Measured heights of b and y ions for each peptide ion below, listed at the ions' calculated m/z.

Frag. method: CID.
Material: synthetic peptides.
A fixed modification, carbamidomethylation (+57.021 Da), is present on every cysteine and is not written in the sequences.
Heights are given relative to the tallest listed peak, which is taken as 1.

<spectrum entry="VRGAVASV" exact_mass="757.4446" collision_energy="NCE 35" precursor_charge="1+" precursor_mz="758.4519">
<mass>256.177 313.198 384.235 483.304 554.341 641.373 659.383</mass>
<relInt>0.050 0.020 0.020 0.040 0.060 0.110 1.000</relInt>
<annotation>"b2" "b3" "b4" "b5" "b6" "b7" "y7"</annotation>
</spectrum>

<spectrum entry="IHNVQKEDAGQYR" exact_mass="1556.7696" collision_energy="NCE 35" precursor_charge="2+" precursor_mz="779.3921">
<mass>251.150 338.182 360.711 365.193 419.688 464.262 466.241 523.262 547.765 592.320 594.299 654.321 692.336 709.326 720.415 722.850 838.369 849.458 964.485 966.464 1035.522 1092.543 1094.522 1193.591 1220.602 1307.634 1383.665</mass>
<relInt>0.190 0.040 0.010 0.250 0.010 0.180 0.030 0.120 0.010 0.180 1.000 0.580 0.030 0.240 0.140 0.310 0.440 0.030 0.590 0.470 0.080 0.010 0.420 0.350 0.030 0.440 0.020</relInt>
<annotation>"b2" "y2" "b6^2+" "b3" "y7^2+" "b4" "y3" "y4" "y9^2+" "b5" "y5" "y11^2+" "b12^2+" "y6" "b6" "y12^2+" "y7" "b7" "b8" "y8" "b9" "b10" "y9" "y10" "b11" "y11" "b12"</annotation>
</spectrum>

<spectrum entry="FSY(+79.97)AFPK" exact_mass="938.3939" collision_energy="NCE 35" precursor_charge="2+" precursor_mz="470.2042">
<mass>147.113 235.108 244.166 391.234 462.271 478.137 549.174 696.243 705.301 792.333 793.296</mass>
<relInt>0.040 0.230 0.410 0.130 0.150 0.040 0.160 0.160 1.000 0.650 0.220</relInt>
<annotation>"y1" "b2" "y2" "y3" "y4" "b3" "b4" "b5" "y5" "y6" "b6"</annotation>
</spectrum>

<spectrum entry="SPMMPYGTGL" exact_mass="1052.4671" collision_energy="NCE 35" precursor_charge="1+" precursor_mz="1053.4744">
<mass>447.173 510.256 544.226 607.309 707.289 738.349 764.311 865.358 869.390 922.380 966.442</mass>
<relInt>0.030 0.020 0.020 1.000 0.110 0.210 0.060 0.150 0.040 0.060 0.020</relInt>
<annotation>"b4" "y5" "b5" "y6" "b6" "y7" "b7" "b8" "y8" "b9" "y9"</annotation>
</spectrum>

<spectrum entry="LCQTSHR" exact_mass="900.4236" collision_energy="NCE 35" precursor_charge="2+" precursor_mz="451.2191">
<mass>175.119 274.122 312.178 314.662 364.163 394.677 399.210 402.181 500.258 503.228 590.260 628.316 727.319 788.347</mass>
<relInt>0.100 0.310 0.070 0.020 0.010 0.620 0.170 0.060 0.330 0.030 0.060 1.000 0.090 0.050</relInt>
<annotation>"y1" "b2" "y2" "y5^2+" "b6^2+" "y6^2+" "y3" "b3" "y4" "b4" "b5" "y5" "b6" "y6"</annotation>
</spectrum>

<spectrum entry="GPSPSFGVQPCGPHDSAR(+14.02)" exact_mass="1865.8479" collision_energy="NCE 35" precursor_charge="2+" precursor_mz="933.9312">
<mass>347.204 426.198 462.231 505.727 569.757 573.267 599.290 630.288 647.802 696.342 703.320 721.336 729.357 753.364 764.852 804.349 813.378 839.868 857.415 905.420 913.394 1010.447 1114.499 1138.506 1171.520 1237.574 1294.596 1405.632 1441.664 1520.659 1528.696 1625.749 1678.728 1712.781</mass>
<relInt>0.090 0.010 0.020 0.020 0.020 0.030 0.020 0.030 0.010 0.050 0.010 0.030 0.050 0.110 0.040 0.060 0.600 0.110 0.320 0.010 0.070 1.000 0.030 0.190 0.020 0.060 0.170 0.020 0.040 0.080 0.010 0.010 0.020 0.010</relInt>
<annotation>"y3" "b5" "y4" "y9^2+" "y10^2+" "b6" "y5" "b7" "y12^2+" "y6" "b14^2+" "y13^2+" "b8" "y7" "y14^2+" "b16^2+" "y15^2+" "b17^2+" "b9" "y17^2+" "y8" "y9" "b11" "y10" "b12" "y11" "y12" "b14" "y13" "b15" "y14" "y15" "b17" "y16"</annotation>
</spectrum>